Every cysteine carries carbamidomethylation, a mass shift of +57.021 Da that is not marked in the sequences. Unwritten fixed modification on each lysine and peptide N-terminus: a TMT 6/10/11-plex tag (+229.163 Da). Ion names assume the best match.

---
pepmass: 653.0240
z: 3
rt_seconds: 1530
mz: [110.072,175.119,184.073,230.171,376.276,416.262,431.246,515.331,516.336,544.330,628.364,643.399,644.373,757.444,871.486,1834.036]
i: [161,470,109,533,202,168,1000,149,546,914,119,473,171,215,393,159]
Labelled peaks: y1 +R (175.119), y3 +LQ (416.262), y4 +V (515.331), y5 +E (644.373), b2 +SN (431.246), b3 +L (544.330), b4 +V (643.399), b5 +N (757.444), b6 +N (871.486), a3 (516.336), cleaved tag (230.171)
Putative peptide: SNLVNNTNQVEVLQR
Est. probability: 99%
Not ruled out: none found
Chemical formula: C79[13C]4H142N25[15N]O28
Calculated mass: 1956.0591 Da
Precursor error: -4.6 ppm
Matched intensity: 87%
Organism: Danio rerio

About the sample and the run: The sample analysed here came from Danio rerio. The digesting enzyme was trypsin. The experiment used Q Exactive as its mass spectrometer.